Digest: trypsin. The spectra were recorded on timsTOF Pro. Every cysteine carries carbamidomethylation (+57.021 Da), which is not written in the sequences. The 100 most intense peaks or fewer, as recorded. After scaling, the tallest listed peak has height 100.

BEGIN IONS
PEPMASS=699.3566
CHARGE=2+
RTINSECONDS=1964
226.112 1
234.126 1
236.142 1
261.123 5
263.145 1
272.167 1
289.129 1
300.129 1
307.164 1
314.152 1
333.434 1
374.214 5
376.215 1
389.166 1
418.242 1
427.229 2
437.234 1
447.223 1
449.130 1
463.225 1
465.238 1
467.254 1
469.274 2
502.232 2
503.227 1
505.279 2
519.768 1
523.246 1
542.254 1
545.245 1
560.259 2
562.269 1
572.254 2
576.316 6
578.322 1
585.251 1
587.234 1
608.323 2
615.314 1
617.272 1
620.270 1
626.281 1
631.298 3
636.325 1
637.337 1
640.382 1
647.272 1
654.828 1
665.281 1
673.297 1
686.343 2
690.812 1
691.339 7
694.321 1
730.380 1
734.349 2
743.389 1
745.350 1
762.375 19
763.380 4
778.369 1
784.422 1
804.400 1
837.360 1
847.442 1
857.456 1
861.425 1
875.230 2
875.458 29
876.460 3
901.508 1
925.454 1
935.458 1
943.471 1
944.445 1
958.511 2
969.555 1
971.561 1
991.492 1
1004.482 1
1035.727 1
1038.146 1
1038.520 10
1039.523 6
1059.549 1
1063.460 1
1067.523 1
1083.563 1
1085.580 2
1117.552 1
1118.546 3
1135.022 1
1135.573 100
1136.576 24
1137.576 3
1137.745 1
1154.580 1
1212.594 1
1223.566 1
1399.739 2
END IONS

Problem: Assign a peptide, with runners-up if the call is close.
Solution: YVPYIADAMLNK, 99%

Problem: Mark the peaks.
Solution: 505.279: y4; 576.316: y5; 691.339: y6; 762.375: y7; 875.458: y8; 1038.520: y9; 519.768: y9(2+); 1135.573: y10; 523.246: b4; 745.350: y7-NH3; 857.456: y8-H2O; 1117.552: y10-H2O; 1118.546: y10-NH3; 261.123: PY internal; 763.380: y7 M+1; 876.460: y8 M+1; 1039.523: y9 M+1; 1136.576: y10 M+1; 1137.576: y10 M+2

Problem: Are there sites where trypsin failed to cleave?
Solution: Zero missed sites.

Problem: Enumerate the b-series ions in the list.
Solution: b4.

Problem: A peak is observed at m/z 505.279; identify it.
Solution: Identity of m/z 505.279: y4 - the last 4 residues (MLNK), charge 1+.

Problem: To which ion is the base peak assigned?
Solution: You are looking at y10 at m/z 1135.573, which corresponds to the last 10 residues (PYIADAMLNK), charge 1+.